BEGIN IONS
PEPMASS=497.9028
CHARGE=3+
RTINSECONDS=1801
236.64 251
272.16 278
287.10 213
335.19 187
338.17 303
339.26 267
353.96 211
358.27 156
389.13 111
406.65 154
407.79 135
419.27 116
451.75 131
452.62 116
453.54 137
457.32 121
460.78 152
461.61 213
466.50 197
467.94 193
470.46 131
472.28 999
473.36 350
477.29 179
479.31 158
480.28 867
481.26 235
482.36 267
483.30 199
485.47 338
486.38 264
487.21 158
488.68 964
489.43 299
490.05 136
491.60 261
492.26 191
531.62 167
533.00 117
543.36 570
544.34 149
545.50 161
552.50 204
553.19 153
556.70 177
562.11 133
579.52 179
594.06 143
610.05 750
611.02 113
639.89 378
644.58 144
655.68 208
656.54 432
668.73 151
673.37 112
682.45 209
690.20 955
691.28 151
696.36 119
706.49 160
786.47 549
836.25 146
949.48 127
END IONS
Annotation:
335.19 y2
358.27 b6++
389.13 b3 or y6++
472.28 y3
473.36 y3 iso1
492.26 parent-H2O+++
543.36 y4
544.34 y4 iso1
545.50 b4
552.50 y9++
579.52 b10++
610.05 y10++
690.20 y11++
706.49 y5
786.47 b7
949.48 b8
Candidate sequences:
#1 IC(+57.02)DRVAAYAHC(+57.02)R 99%
Modified residues: carbamidomethylation on C2 and carbamidomethylation on C11
Molecular formula: C61H98N22O18S2
Calculated mass: 1490.6871 Da
Precursor error: -0.3 ppm
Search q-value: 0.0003
Neutral mass: 1490.687 Da
Stretches of unproven order: V5-A6, C11-R12

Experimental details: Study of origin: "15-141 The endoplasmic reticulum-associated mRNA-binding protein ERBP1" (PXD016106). In terms of species, the sample is from Trypanosoma brucei. Tandem affinity purification of TAP-ERBP1 (IgG sepharose, TEV cleavage, calmodulin column, EGTA elution) from bloodstream-form T. brucei; co-purifying proteins analysed by LC-MS on an LTQ Orbitrap; label-free quantification. Digest: trypsin. The mass spectrometer used was LTQ Orbitrap, with CID as the fragmentation method. MS2 resolution: low (0.5 m/z tolerance).